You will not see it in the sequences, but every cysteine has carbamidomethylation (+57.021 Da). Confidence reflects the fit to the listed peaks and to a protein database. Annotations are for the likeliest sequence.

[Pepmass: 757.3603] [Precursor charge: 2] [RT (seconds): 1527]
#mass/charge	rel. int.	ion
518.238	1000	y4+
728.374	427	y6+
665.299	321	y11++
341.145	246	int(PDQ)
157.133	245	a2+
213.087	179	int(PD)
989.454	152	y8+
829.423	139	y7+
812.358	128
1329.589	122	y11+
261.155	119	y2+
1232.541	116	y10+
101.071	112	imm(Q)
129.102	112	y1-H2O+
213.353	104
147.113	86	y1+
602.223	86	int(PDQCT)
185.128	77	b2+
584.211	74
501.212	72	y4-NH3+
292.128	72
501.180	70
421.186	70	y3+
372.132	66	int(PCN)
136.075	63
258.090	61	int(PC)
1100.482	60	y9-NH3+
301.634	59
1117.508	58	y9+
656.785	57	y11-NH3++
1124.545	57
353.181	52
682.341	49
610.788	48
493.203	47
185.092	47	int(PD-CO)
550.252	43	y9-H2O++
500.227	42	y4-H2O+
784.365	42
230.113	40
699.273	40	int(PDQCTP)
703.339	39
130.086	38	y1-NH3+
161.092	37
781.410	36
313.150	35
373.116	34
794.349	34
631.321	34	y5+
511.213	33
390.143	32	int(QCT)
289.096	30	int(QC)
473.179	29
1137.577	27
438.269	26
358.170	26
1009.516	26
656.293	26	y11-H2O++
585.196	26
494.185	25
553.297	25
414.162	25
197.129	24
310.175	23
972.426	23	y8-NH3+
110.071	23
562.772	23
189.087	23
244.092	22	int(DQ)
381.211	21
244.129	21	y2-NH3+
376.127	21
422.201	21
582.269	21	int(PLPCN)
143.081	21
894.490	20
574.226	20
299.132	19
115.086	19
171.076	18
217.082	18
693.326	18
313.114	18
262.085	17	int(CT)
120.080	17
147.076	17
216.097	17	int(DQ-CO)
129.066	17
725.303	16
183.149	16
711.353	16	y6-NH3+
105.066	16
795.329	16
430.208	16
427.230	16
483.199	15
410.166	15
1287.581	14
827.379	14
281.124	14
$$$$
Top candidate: ALPDQCTPLPCNK
Confidence: 50%
Other contenders: AIPDQCTPLPCNK, 50%
The sequence fits with Ile and with Leu.
Measured neutral mass: 1512.706 Da

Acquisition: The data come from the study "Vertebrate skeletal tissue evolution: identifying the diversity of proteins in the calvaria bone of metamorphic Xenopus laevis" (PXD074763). Species: Xenopus laevis. The sample: material: calvaria bone (frontoparietal); time: stage NF60 (metamorphic tadpole). Proteins were cut into peptides with trypsin. Fragmentation by HCD; spectra measured on Q Exactive HF-X.